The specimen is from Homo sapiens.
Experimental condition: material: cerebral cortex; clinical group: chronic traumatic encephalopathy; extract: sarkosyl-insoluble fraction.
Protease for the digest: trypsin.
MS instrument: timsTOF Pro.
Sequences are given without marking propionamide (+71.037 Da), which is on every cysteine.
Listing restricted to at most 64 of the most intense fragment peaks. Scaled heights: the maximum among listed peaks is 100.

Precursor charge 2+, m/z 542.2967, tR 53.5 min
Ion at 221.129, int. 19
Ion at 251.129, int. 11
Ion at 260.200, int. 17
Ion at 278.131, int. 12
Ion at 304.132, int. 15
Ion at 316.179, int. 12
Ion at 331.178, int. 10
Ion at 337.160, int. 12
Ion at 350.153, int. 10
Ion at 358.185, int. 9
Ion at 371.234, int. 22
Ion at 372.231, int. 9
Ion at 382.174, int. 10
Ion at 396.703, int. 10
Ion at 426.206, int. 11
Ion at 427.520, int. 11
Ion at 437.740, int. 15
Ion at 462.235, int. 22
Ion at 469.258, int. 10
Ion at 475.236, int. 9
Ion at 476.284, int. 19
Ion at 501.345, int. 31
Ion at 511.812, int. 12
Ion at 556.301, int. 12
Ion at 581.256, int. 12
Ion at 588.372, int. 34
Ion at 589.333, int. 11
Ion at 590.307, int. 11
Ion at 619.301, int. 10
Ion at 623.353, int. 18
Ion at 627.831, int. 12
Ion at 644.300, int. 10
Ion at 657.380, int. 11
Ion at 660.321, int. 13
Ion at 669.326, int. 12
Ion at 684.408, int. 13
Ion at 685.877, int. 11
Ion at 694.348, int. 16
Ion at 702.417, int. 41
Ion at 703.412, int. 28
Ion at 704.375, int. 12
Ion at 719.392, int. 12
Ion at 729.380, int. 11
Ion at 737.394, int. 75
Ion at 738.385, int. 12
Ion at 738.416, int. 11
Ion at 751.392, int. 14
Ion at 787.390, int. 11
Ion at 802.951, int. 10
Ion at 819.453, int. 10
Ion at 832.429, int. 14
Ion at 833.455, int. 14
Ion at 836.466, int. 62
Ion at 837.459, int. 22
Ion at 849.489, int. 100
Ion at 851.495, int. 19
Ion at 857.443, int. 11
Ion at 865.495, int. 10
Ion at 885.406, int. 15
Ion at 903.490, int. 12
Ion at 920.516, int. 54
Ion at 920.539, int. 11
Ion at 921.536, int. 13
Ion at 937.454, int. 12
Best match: YAFNSLQLK, probability 99%
Modifications: none | Molecular formula: C51H78N12O14 | Monoisotopic mass: 1082.5760 Da | Precursor error: +2.6 ppm | Backbone bonds with an ion: 6 of 8 | Organism: Homo sapiens | Measured neutral mass: 1082.579 Da | Stretches of unproven order: L6-Q7, L8-K9
Peak labels: 849.489 is y7 | 920.516 is y8 | 702.417 is y6 | 588.372 is y5 | 501.345 is y4 | 371.234 is y3-NH3 | 462.235 is internal FNSL | 260.200 is y2 | 684.408 is y6-H2O | 903.490 is y8-NH3 | 382.174 is b3